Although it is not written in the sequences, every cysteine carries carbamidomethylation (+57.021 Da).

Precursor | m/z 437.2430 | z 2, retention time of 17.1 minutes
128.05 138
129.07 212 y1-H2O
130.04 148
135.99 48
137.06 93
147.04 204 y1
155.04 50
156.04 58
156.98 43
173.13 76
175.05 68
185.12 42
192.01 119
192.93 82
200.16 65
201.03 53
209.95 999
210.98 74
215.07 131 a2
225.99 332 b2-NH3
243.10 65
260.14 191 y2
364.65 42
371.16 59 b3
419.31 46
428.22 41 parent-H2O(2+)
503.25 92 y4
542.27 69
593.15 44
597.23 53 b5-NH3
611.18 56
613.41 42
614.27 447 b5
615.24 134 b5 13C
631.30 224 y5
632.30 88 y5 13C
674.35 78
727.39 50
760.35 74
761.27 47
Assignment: KNQENIK
ID confidence: 95%
Modified residues: none | Calculated mass: 872.4716 Da | Mass error: -0.2 ppm | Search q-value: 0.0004 | Source protein: rRNA-processing protein FCF1 (FCF1, Q05498) | Position in protein: 27-33 | Order taken from the database: K1-N2, E4-N5

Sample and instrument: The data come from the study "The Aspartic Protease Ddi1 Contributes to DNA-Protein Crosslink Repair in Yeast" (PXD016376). The sample comes from Saccharomyces cerevisiae. The study asks whether the conserved aspartic protease Ddi1 helps repair DNA-protein crosslinks in budding yeast. Chromatin from yeast lacking WSS1 and DDI1, complemented with either wild-type DDI1 or the protease-dead ddi1-D220A and treated with hydroxyurea, was compared by SILAC proteomics. Protease used: trypsin. Instrument: Orbitrap Fusion (fragmentation by HCD). Fragment masses are of low resolution, good to about 0.5 m/z.